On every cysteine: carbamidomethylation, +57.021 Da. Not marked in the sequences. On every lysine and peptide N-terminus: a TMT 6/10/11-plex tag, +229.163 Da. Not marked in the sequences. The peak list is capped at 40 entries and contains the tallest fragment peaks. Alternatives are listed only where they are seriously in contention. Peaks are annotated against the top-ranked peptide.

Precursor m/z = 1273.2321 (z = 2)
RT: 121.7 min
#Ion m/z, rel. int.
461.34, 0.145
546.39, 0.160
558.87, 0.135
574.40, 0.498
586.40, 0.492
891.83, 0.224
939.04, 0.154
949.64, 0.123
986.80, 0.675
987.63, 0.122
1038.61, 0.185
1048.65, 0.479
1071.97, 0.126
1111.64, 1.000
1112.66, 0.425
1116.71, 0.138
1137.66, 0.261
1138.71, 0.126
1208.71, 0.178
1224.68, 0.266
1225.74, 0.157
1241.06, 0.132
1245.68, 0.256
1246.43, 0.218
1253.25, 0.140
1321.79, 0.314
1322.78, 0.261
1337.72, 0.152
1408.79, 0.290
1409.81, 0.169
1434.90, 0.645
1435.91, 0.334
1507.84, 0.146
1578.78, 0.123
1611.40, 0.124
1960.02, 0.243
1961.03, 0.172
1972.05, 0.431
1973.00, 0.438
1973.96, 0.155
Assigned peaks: 586.40 is y5 | 1111.64 is y10 | 1224.68 is y11 +L | 1337.72 is y12 +L | 1408.79 is y13 +A | 1507.84 is y14 +V | 1972.05 is y20 | 986.80 is y20^2 | 1071.97 is y22^2 +GL | 461.34 is b3 +SSG | 574.40 is b4 +L | 1038.61 is b10 | 1137.66 is b11 +V | 1208.71 is b12 +A | 1321.79 is b13 +L | 1434.90 is b14 +L | 1960.02 is b19 | 949.64 is b9-H2O | 546.39 is a4 | 1112.66 is y10 isotope | 1138.71 is b11 isotope | 1225.74 is y11 isotope | 1322.78 is b13 isotope | 1409.81 is y13 isotope | 1435.91 is b14 isotope | 1961.03 is b19 isotope | 1973.00 is y20 isotope
Candidate peptides:
1. SSGLPPGAAAVALLPVTLDTPVNR, 90%
Formula: C111[13C]4H194N29[15N]O34; Calculated mass: 2544.4478 Da; Bonds covered: 9 of 23; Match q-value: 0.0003; Organism: Bos taurus; Observed mass: 2544.450 Da; Stretches of unproven order: S1-S2, P5-A10, P15-D19, T20-R24

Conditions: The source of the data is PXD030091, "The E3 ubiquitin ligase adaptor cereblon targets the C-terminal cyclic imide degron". Species listed for the study: Homo sapiens and Bos taurus. Recorded for this sample: material: eye lens; extract: tryptic peptides, high-pH reversed-phase fraction; fraction: 4. The sample was digested using trypsin. Spectra were acquired by CID fragmentation; the instrument was Orbitrap Fusion Lumos. Fragments were measured at unit resolution, so match them within 0.5 m/z.